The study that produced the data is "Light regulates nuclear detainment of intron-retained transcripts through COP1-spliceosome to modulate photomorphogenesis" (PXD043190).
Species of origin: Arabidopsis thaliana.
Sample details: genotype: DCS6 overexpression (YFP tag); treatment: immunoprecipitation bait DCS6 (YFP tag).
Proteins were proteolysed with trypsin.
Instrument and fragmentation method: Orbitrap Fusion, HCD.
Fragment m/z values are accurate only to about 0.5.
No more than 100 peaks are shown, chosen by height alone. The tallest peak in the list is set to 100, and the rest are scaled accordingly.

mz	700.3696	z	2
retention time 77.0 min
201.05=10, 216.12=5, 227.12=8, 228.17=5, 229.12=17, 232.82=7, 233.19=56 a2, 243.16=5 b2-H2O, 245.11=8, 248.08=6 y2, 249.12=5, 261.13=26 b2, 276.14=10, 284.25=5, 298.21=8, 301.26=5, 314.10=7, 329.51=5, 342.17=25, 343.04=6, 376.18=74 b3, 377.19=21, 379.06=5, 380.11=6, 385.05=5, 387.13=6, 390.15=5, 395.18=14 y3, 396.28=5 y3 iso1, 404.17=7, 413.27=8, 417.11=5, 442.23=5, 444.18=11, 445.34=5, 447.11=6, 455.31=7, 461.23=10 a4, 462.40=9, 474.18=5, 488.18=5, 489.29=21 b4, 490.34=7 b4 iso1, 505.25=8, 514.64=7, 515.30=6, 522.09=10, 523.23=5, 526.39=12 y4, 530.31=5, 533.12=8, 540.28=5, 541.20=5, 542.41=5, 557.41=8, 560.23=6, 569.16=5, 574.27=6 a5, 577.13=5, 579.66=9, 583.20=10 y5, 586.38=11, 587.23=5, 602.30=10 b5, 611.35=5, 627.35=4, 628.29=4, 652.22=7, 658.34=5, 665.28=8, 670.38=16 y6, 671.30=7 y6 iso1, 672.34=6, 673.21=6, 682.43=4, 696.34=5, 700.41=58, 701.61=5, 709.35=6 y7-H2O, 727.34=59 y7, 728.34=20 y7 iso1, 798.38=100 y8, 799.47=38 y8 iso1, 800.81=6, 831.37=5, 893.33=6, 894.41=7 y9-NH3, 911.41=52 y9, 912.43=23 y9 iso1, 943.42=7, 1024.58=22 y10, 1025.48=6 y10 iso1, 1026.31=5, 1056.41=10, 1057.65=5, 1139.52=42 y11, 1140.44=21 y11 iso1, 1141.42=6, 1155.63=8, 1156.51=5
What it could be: {"FLDLLAGSGMFTK": "99%"}
Mods: none
Molecular formula: C65H102N14O18S
Monoisotopic mass: 1398.7217 Da
Mass error: +2.1 ppm
Share of listed intensity explained: 55%
Backbone bonds with an ion: 10 of 12
Cleavage: one end was not made by the enzyme
Order taken from the database: F1-L2, T12-K13